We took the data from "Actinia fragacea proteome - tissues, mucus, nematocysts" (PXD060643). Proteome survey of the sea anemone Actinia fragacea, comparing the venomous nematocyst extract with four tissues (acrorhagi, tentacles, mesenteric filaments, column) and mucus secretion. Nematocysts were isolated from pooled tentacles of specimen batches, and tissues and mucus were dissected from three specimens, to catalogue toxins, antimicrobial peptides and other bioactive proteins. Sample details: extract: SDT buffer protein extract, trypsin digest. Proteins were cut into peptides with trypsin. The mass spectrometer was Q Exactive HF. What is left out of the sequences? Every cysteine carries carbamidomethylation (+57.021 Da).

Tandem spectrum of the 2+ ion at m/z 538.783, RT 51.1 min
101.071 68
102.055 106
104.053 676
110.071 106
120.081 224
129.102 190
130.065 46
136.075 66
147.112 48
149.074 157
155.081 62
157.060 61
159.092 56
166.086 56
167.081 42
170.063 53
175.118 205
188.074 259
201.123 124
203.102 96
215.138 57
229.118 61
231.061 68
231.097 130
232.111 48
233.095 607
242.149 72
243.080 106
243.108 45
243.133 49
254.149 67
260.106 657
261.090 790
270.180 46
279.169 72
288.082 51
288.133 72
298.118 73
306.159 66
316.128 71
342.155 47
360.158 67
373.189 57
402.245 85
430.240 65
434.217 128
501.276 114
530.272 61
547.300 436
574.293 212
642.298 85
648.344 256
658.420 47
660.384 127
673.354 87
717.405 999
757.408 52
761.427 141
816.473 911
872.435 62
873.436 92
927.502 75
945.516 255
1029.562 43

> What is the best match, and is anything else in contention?
MEVGILQMR
Confidence: almost certain
Also possible: none

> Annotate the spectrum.
101.071 [imm(Q)], 102.055 [imm(E)], 104.053 [imm(M)], 175.118 [y1], 201.123 [int. EV-CO], 229.118 [int. EV], 232.111 [int. QM-CO], 233.095 [a2], 242.149 [int. LQ], 243.080 [b2-H2O], 260.106 [int. QM], 261.090 [b2], 270.180 [int. VGI], 306.159 [y2], 360.158 [b3], 373.189 [int. LQM], 434.217 [y3], 547.300 [y4], 660.384 [y5], 717.405 [y6], 816.473 [y7], 927.502 [y8-H2O], 945.516 [y8]

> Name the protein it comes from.
Stress-induced-phosphoprotein 1 (LOC116296946, A0A6P8I070, Actinia tenebrosa), residues 544 to 552.

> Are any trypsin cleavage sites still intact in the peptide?
No missed sites.